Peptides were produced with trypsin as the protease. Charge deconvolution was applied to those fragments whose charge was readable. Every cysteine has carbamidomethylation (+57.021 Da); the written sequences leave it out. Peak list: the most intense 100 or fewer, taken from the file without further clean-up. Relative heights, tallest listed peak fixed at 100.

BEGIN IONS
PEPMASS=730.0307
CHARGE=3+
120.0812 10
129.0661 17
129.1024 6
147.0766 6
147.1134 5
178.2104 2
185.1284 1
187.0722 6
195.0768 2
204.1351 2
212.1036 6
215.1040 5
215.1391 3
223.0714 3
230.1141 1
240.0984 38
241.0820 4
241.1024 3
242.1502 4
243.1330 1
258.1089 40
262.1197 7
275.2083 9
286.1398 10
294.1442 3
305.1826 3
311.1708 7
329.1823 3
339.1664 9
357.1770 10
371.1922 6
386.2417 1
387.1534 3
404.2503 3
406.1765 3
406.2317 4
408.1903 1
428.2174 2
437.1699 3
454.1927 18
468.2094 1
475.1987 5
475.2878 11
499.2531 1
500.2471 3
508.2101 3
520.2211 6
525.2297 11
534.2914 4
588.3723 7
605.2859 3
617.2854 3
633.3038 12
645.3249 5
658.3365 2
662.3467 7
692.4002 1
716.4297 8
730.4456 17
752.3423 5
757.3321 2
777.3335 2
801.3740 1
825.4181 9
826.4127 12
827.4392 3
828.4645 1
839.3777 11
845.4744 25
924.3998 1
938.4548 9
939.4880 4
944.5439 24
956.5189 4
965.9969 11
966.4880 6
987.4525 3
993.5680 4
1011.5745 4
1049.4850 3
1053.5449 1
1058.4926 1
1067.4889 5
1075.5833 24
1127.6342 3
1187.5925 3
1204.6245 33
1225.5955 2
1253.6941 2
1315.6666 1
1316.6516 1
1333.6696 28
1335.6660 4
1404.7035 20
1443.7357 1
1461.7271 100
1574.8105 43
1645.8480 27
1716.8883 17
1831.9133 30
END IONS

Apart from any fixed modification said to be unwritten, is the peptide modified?
None to report.

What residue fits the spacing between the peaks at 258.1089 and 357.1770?
The step is 99.0681; valine (V) has residue mass 99.0684 and matches it.

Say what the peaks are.
147.1134 = y(1) +K, 275.2083 = y(2) +K, 404.2503 = y(3) +E, 475.2878 = y(4) +A, 588.3723 = y(5) +L, 716.4297 = y(6) +Q, 845.4744 = y(7) +E, 944.5439 = y(8) +V, 1075.5833 = y(9) +M, 1204.6245 = y(10) +E, 1333.6696 = y(11) +E, 1404.7035 = y(12) +A, 1461.7271 = y(13) +G, 1574.8105 = y(14) +L, 1645.8480 = y(15) +A, 1716.8883 = y(16) +A, 1831.9133 = y(17) +D, 965.9969 = y(18)^2 +V, 258.1089 = b(2) +EQ, 357.1770 = b(3) +V, 129.1024 = y(1)-H2O, 386.2417 = y(3)-H2O, 1187.5925 = y(10)-NH3, 1315.6666 = y(11)-H2O, 1316.6516 = y(11)-NH3, 658.3365 = y(11)-H2O^2, 240.0984 = b(2)-H2O, 241.0820 = b(2)-NH3, 339.1664 = b(3)-H2O, 454.1927 = b(4)-H2O, 525.2297 = b(5)-H2O, 230.1141 = a(2), 329.1823 = a(3), 129.0661 = GA internal, 185.1284 = AL internal, 187.0722 = DA internal, 215.1040 = VD internal, 242.1502 = QL internal, 286.1398 = VDA internal, 371.1922 = EQL internal, 387.1534 = GAEE internal, 241.1024 = b(2)-H2O M+1

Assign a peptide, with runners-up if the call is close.
EQVDAALGAEEMVEQLAEKK
Match probability: 0.99
Competing matches: nothing close

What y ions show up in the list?
y1, y2, y3, y4, y5, y6, y7, y8, y9, y10, y11, y12, y13, y14, y15, y16, y17 and y18.

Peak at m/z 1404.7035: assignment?
The ion observed at m/z 1404.7035 is y(12). It represents the last 12 residues (AEEMVEQLAEKK), charge 1+.